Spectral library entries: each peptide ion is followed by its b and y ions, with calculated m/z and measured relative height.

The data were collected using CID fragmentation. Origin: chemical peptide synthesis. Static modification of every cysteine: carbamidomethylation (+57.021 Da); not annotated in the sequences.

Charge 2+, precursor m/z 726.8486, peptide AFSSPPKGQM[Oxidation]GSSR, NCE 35
219.113 ... 21 b2, 262.151 ... 8 y2, 306.145 ... 14 b3, 349.183 ... 9 y3
358.192 ... 5 b7++, 386.703 ... 2 b8++, 393.177 ... 13 b4, 406.204 ... 31 y4
433.711 ... 24 y8++, 450.732 ... 35 b9++, 482.237 ... 70 y9++, 490.230 ... 37 b5
524.250 ... 3 b10++, 530.764 ... 999 y10++, 553.240 ... 23 y5, 574.280 ... 218 y11++
587.282 ... 10 b6, 596.277 ... 4 b12++, 617.796 ... 166 y12++, 639.793 ... 3 b13++
681.298 ... 64 y6, 691.330 ... 50 y13++, 715.377 ... 18 b7, 738.320 ... 159 y7
772.399 ... 15 b8, 866.415 ... 25 y8, 900.457 ... 51 b9, 963.468 ... 173 y9
1047.493 ... 6 b10, 1060.520 ... 335 y10, 1104.514 ... 4 b11, 1147.552 ... 32 y11
1191.546 ... 6 b12, 1234.584 ... 27 y12, 1278.578 ... 9 b13, 1381.653 ... 1 y13

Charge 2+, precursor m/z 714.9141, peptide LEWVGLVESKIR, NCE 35
243.134 ... 48 b2, 288.203 ... 33 y2, 366.224 ... 6 y6++, 416.298 ... 36 y3
422.766 ... 3 y7++, 429.213 ... 221 b3, 451.277 ... 66 y8++, 500.811 ... 118 y9++
503.330 ... 172 y4, 528.282 ... 67 b4, 571.316 ... 11 b10++, 585.303 ... 119 b5
593.851 ... 749 y10++, 632.373 ... 257 y5, 658.372 ... 124 y11++, 698.387 ... 103 b6
731.441 ... 361 y6, 797.456 ... 49 b7, 844.525 ... 152 y7, 901.547 ... 999 y8
926.498 ... 38 b8, 1000.615 ... 284 y9, 1013.530 ... 12 b9, 1141.625 ... 21 b10
1186.694 ... 129 y10, 1254.709 ... 52 b11, 1315.737 ... 3 y11

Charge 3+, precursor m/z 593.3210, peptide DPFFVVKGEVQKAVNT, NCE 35
213.087 ... 55 b2, 234.108 ... 38 y2, 333.177 ... 36 y3, 360.155 ... 267 b3
380.222 ... 31 y7++, 404.214 ... 23 y4, 417.231 ... 45 b7++, 473.254 ... 34 y9++
507.224 ... 294 b4, 510.263 ... 185 b9++, 532.309 ... 156 y5, 537.301 ... 153 y10++
559.798 ... 142 b10++, 586.835 ... 166 y11++, 606.292 ... 153 b5, 623.827 ... 55 b11++
636.370 ... 999 y12++, 660.367 ... 123 y6, 687.874 ... 46 b12++, 705.361 ... 108 b6
709.904 ... 934 y13++, 759.436 ... 180 y7, 772.927 ... 255 b14++, 783.438 ... 702 y14++
829.949 ... 373 b15++, 831.964 ... 74 y15++, 833.456 ... 58 b7, 888.479 ... 20 y8
890.477 ... 36 b8, 945.500 ... 38 y9, 1019.520 ... 52 b9, 1073.595 ... 15 y10
1118.588 ... 7 b10, 1172.663 ... 1 y11, 1246.647 ... 8 b11, 1418.800 ... 1 y13

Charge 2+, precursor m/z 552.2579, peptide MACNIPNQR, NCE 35
175.119 ... 45 y1, 203.085 ... 6 b2, 303.178 ... 21 y2, 314.182 ... 21 y5++
363.116 ... 66 b3, 371.204 ... 7 y6++, 417.220 ... 29 y3, 451.219 ... 212 y7++
477.158 ... 51 b4, 486.738 ... 24 y8++, 514.273 ... 999 y4, 590.242 ... 413 b5
627.357 ... 61 y5, 687.295 ... 19 b6, 741.400 ... 90 y6, 801.338 ... 12 b7
901.431 ... 56 y7, 929.397 ... 41 b8, 972.468 ... 11 y8

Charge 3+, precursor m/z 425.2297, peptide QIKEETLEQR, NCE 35
152.092 ... 6 y2++, 175.119 ... 81 y1, 185.626 ... 2 b3++, 216.614 ... 70 y3++
242.150 ... 66 b2, 250.147 ... 6 b4++, 273.156 ... 282 y4++, 303.178 ... 581 y2
323.680 ... 106 y5++, 365.193 ... 115 b6++, 388.201 ... 10 y6++, 432.220 ... 999 y3
452.722 ... 15 y7++, 486.256 ... 60 b8++, 499.287 ... 1 b4, 516.770 ... 245 y8++
545.304 ... 274 y4, 550.285 ... 26 b9++, 573.312 ... 103 y9++, 646.352 ... 49 y5
729.378 ... 87 b6, 842.462 ... 29 b7, 904.437 ... 4 y7, 971.504 ... 1 b8

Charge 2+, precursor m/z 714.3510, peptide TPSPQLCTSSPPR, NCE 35
199.108 ... 1 b2, 272.172 ... 17 y2, 286.140 ... 46 b3, 369.224 ... 398 y3
383.193 ... 6 b4, 402.687 ... 16 y7++, 456.257 ... 160 y4, 511.251 ... 30 b5
523.258 ... 26 y9++, 543.289 ... 138 y5, 571.785 ... 999 y10++, 615.301 ... 661 y11++
624.335 ... 59 b6, 644.336 ... 202 y6, 663.827 ... 235 y12++, 784.366 ... 26 b7
804.367 ... 431 y7, 885.413 ... 28 b8, 917.451 ... 374 y8, 972.445 ... 17 b9
1045.510 ... 122 y9, 1059.478 ... 98 b10, 1142.562 ... 531 y10, 1156.530 ... 4 b11
1229.594 ... 242 y11, 1253.583 ... 6 b12, 1326.647 ... 2 y12

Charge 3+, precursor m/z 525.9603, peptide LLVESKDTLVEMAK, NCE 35
175.099 ... 3 y3++, 218.150 ... 2 y2, 227.175 ... 126 b2, 239.620 ... 2 y4++
289.154 ... 13 y5++, 326.244 ... 24 b3, 335.710 ... 2 b6++, 345.696 ... 8 y6++
349.190 ... 7 y3, 393.224 ... 7 b7++, 396.220 ... 8 y7++, 443.748 ... 68 b8++
455.286 ... 27 b4, 478.233 ... 45 y4, 500.290 ... 52 b9++, 517.781 ... 23 y9++
542.318 ... 9 b5, 549.824 ... 13 b10++, 561.297 ... 60 y10++, 577.301 ... 97 y5
614.345 ... 8 b11++, 625.818 ... 79 y11++, 670.413 ... 5 b6, 675.353 ... 999 y12++
679.865 ... 7 b12++, 690.385 ... 21 y6, 715.384 ... 6 b13++, 731.895 ... 78 y13++
785.440 ... 5 b7, 791.433 ... 5 y7, 886.488 ... 19 b8, 906.460 ... 8 y8
999.572 ... 12 b9, 1034.555 ... 1 y9, 1098.641 ... 1 b10, 1121.587 ... 1 y10
1227.683 ... 1 b11

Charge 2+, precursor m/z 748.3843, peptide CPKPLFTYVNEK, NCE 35
258.091 ... 50 b2, 276.155 ... 27 y2, 372.199 ... 14 b6++, 377.193 ... 13 y6++
386.186 ... 62 b3, 390.198 ... 71 y3, 422.723 ... 7 b7++, 483.238 ... 208 b4
489.267 ... 106 y4, 504.255 ... 95 b8++, 507.269 ... 17 y8++, 553.789 ... 36 b9++
555.795 ... 66 y9++, 596.323 ... 42 b5, 610.810 ... 81 b10++, 619.843 ... 999 y10++
652.330 ... 92 y5, 668.369 ... 33 y11++, 675.332 ... 96 b11++, 743.391 ... 7 b6
753.378 ... 33 y6, 844.439 ... 37 b7, 900.446 ... 127 y7, 1007.502 ... 43 b8
1013.530 ... 52 y8, 1106.570 ... 101 b9, 1110.583 ... 620 y9, 1220.613 ... 69 b10
1238.678 ... 84 y10, 1335.731 ... 3 y11, 1349.656 ... 56 b11

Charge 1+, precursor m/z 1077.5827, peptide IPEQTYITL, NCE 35
340.187 ... 10 b3, 468.245 ... 60 b4, 509.297 ... 3 y4, 569.293 ... 99 b5
610.345 ... 15 y5, 732.356 ... 999 b6, 738.403 ... 41 y6, 845.440 ... 882 b7
867.446 ... 5 y7, 946.488 ... 320 b8, 964.499 ... 103 y8

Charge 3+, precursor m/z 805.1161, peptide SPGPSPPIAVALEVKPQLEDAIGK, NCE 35
242.114 ... 9 b3, 252.145 ... 1 y5++, 317.218 ... 8 y3, 339.166 ... 12 b4
373.208 ... 7 y7++, 388.255 ... 44 y4, 426.198 ... 19 b5, 437.237 ... 4 y8++
485.764 ... 36 y9++, 503.282 ... 23 y5, 523.251 ... 3 b6, 549.811 ... 41 y10++
599.346 ... 89 y11++, 620.304 ... 8 b7, 632.325 ... 17 y6, 663.867 ... 999 y12++
720.409 ... 23 y13++, 722.414 ... 3 b15++, 733.388 ... 20 b8, 745.409 ... 29 y7
770.940 ... 34 b16++, 805.462 ... 1 y15++, 873.468 ... 12 y8, 891.512 ... 13 b18++
903.493 ... 71 b10, 970.520 ... 474 y9, 974.531 ... 83 b11, 1087.615 ... 110 b12
1098.615 ... 85 y10, 1134.118 ... 5 b23++, 1197.684 ... 35 y11, 1216.657 ... 61 b13
1315.726 ... 78 b14, 1326.726 ... 20 y12, 1439.810 ... 12 y13, 1443.821 ... 16 b15
1510.848 ... 11 y14, 1609.916 ... 4 y15, 1668.932 ... 1 b17, 1680.953 ... 1 y16
1794.037 ... 1 y17, 1891.090 ... 1 y18, 1911.059 ... 1 b19

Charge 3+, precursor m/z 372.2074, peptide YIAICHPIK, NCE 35
130.602 ... 1 y2++, 147.113 ... 11 y1, 179.128 ... 1 y3++, 247.658 ... 1 y4++
260.197 ... 5 y2, 277.155 ... 141 b2, 327.673 ... 22 y5++, 348.192 ... 10 b3
357.250 ... 17 y3, 379.686 ... 1 b6++, 384.215 ... 30 y6++, 419.734 ... 999 y7++
428.213 ... 1 b7++, 461.276 ... 1 b4, 476.276 ... 81 y8++, 494.309 ... 7 y4
621.307 ... 1 b5, 654.339 ... 31 y5, 758.365 ... 1 b6, 767.423 ... 2 y6

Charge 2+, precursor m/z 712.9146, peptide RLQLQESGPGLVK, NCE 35
246.181 ... 179 y2, 270.192 ... 45 b2, 329.200 ... 7 y7++, 359.265 ... 53 y3
393.721 ... 9 y8++, 398.251 ... 188 b3, 416.287 ... 42 y4, 428.238 ... 38 b7++
456.749 ... 14 b8++, 505.275 ... 51 b9++, 511.335 ... 329 b4, 513.340 ... 286 y5
514.293 ... 78 y10++, 533.786 ... 373 b10++, 570.361 ... 212 y6, 578.322 ... 11 y11++
590.328 ... 251 b11++, 634.864 ... 15 y12++, 639.394 ... 593 b5, 639.862 ... 593 b12++
657.393 ... 587 y7, 768.436 ... 872 b6, 786.436 ... 156 y8, 855.468 ... 384 b7
912.490 ... 695 b8, 914.494 ... 78 y9, 1009.543 ... 36 b9, 1027.578 ... 100 y10
1066.564 ... 863 b10, 1155.637 ... 33 y11, 1179.648 ... 999 b11, 1268.721 ... 58 y12
1278.716 ... 778 b12

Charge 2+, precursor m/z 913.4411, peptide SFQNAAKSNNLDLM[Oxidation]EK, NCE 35
276.155 ... 39 y2, 363.166 ... 16 b3, 417.709 ... 3 b8++, 423.191 ... 120 y3
477.209 ... 69 b4, 536.275 ... 490 y4, 540.255 ... 23 y9++, 548.246 ... 209 b5
588.294 ... 40 b11++, 604.303 ... 26 y10++, 619.283 ... 169 b6, 639.822 ... 47 y11++
645.807 ... 50 b12++, 651.302 ... 244 y5, 675.340 ... 51 y12++, 702.349 ... 25 b13++
732.362 ... 130 y13++, 747.378 ... 102 b7, 764.386 ... 146 y6, 775.867 ... 44 b14++
796.391 ... 181 y14++, 834.410 ... 178 b8, 840.388 ... 188 b15++, 878.429 ... 203 y7
948.453 ... 117 b9, 992.472 ... 148 y8, 1062.496 ... 139 b10, 1079.504 ... 979 y9
1175.580 ... 162 b11, 1207.599 ... 469 y10, 1278.636 ... 412 y11, 1290.607 ... 999 b12
1349.673 ... 179 y12, 1403.691 ... 203 b13, 1463.716 ... 118 y13, 1550.727 ... 70 b14
1591.774 ... 9 y14, 1679.769 ... 122 b15